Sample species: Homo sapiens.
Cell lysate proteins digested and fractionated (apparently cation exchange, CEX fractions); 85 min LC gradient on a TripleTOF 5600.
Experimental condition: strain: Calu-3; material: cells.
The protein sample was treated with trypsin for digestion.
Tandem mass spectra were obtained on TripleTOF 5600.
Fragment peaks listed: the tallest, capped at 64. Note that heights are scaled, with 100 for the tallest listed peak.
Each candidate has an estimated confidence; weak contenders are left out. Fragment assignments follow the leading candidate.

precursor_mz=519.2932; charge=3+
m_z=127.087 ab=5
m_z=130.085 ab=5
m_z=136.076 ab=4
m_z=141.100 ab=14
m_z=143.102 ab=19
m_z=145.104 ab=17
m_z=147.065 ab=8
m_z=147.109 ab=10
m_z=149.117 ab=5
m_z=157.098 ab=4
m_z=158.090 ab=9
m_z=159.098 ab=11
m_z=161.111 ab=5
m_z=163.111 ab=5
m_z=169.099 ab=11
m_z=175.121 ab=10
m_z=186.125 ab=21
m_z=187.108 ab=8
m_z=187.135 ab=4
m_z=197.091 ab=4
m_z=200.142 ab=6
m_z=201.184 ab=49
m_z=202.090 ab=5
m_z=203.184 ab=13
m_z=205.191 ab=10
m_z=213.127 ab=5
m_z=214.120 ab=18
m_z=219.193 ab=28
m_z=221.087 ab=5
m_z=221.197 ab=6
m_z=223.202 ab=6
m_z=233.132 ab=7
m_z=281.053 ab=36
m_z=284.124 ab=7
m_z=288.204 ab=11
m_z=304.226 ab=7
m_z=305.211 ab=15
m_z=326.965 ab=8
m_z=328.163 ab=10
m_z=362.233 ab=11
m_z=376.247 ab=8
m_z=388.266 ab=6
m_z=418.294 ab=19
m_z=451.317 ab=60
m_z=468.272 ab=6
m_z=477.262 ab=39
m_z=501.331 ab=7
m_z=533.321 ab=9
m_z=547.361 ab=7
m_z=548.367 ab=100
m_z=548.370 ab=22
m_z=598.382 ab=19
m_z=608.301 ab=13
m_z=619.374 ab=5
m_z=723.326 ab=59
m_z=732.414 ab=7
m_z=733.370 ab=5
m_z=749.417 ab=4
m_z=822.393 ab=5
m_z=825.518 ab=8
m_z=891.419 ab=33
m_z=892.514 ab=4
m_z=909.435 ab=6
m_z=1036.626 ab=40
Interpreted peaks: y1 = 451.317, y2 = 548.370, b1 = 362.233, b2 = 477.262, b3 = 608.301, b4 = 723.326, b5 = 822.393, b6 = 909.435, b6-H2O = 891.419, tag ion = 305.211
Plausible peptides:
  [+304.2054]-GDMDVSVPK[+304.2054], 0.99
Mods: an iTRAQ 8-plex tag on the N-terminus and an iTRAQ 8-plex tag on K9 | Theoretical neutral mass: 1554.8537 Da | Explained intensity: 28% | Bond coverage: 8 of 8 | From protein: Neuroblast differentiation-associated protein AHNAK (AHNAK, Q09666) | Protein's organism: Homo sapiens